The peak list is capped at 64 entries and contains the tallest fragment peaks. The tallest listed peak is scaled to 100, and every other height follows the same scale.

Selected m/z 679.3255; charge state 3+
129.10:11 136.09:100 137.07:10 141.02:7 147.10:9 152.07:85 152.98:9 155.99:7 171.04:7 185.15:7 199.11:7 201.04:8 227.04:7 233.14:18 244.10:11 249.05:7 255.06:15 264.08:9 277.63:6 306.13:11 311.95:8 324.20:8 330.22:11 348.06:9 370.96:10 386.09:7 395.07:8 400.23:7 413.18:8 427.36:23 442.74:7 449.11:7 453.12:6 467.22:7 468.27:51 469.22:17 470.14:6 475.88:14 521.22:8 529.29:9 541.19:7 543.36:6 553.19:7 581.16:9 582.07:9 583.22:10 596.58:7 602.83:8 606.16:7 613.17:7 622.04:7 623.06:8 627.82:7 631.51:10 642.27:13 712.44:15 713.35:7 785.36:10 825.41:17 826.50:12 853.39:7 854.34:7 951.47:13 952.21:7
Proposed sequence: S(+79.97)PPQHIPNPYLEDPVPR
Reliability: 0.99
Other contenders: -
Matched intensity: 42%; Bonds covered: 5 of 16; Protein: Junctional cadherin 5-associated protein (Jcad, Q5DTX6); Protein positions: 351-367; Neutral mass: 2034.955 Da
Identified fragments:
129.10 11 unassigned
136.09 100 immonium Y
137.07 10 unassigned
141.02 7 unassigned
147.10 9 unassigned
152.07 85 unassigned
152.98 9 unassigned
155.99 7 unassigned
171.04 7 unassigned
185.15 7 unassigned
199.11 7 unassigned
201.04 8 unassigned
227.04 7 unassigned
233.14 18 unassigned
244.10 11 unassigned
249.05 7 unassigned
255.06 15 y2-17
264.08 9 b3-98
277.63 6 unassigned
306.13 11 unassigned
311.95 8 unassigned
324.20 8 unassigned
330.22 11 unassigned
348.06 9 unassigned
370.96 10 unassigned
386.09 7 unassigned
395.07 8 unassigned
400.23 7 unassigned
413.18 8 unassigned
427.36 23 b8-98^2
442.74 7 unassigned
449.11 7 unassigned
453.12 6 unassigned
467.22 7 unassigned
468.27 51 y4
469.22 17 y4 M+1
470.14 6 unassigned
475.88 14 b9-98^2
521.22 8 unassigned
529.29 9 b5-98
541.19 7 unassigned
543.36 6 y9^2
553.19 7 unassigned
581.16 9 unassigned
582.07 9 unassigned
583.22 10 y5
596.58 7 unassigned
602.83 8 unassigned
606.16 7 b10^2
613.17 7 unassigned
622.04 7 unassigned
623.06 8 unassigned
627.82 7 unassigned
631.51 10 unassigned
642.27 13 b6-98
712.44 15 y6
713.35 7 y6 M+1
785.36 10 unassigned
825.41 17 y7
826.50 12 unassigned
853.39 7 b8-98
854.34 7 unassigned
951.47 13 b8
952.21 7 unassigned

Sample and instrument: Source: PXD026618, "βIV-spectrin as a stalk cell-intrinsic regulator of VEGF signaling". Sample source (organism): Mus musculus. Experimental condition: material: endothelial cells; extract: phosphopeptide enrichment, TiO2. Data were collected on Orbitrap Fusion Lumos. Fragment masses are of low resolution, good to about 0.5 m/z.